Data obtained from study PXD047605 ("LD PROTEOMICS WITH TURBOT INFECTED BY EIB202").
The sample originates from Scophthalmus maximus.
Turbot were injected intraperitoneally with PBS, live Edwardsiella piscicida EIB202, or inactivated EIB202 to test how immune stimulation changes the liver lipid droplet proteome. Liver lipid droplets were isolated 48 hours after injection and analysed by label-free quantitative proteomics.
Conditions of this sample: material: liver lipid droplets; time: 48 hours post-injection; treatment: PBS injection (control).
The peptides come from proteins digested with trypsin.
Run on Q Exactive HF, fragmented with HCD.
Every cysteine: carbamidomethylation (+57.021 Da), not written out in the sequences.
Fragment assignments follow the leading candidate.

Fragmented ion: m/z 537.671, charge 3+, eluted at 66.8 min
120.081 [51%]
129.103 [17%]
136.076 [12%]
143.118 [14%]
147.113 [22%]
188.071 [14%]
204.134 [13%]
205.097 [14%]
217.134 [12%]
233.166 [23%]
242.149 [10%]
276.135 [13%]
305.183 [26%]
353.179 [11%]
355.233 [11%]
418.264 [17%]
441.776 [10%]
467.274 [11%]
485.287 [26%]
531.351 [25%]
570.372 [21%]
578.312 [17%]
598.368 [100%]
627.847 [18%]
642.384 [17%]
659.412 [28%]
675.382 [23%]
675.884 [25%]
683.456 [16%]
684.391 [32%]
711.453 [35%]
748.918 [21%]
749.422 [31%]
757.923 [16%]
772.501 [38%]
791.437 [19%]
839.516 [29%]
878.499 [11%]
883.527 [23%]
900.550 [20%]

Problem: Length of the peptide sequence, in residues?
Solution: 15 residues long.

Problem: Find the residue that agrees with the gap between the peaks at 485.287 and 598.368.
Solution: The peaks are 113.081 apart, matching leucine or isoleucine (L/I) with residue mass 113.084.

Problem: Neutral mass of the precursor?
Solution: 1609.991 Da, where the mass equals 3 times (m/z − 1.00728).

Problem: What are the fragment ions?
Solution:
y1: 147.113
y2: 204.134
y3: 305.183
y4: 418.264
y5: 531.351
y6: 659.412
y7: 772.501
y8: 900.550
b5: 485.287
b6: 598.368
b7: 711.453
b8: 839.516
y1-H2O: 129.103
y6-NH3: 642.384
y8-NH3: 883.527
y8-H2O²⁺: 441.776
b5-H2O: 467.274
a6: 570.372
a7: 683.456
int. LQ: 242.149
int. LLQ: 355.233

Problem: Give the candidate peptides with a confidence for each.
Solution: RGLASLLQLQLITGK
Certainty: confident

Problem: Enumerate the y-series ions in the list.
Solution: y1, y2, y3, y4, y5, y6, y7 and y8.

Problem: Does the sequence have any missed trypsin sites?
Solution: Count: 1. Location: after R1.

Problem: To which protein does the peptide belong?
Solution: Vitellogenin domain-containing protein (mttp, A0A8D3DLY7), residues 218 to 232; it is shared, with other genes numbering 1.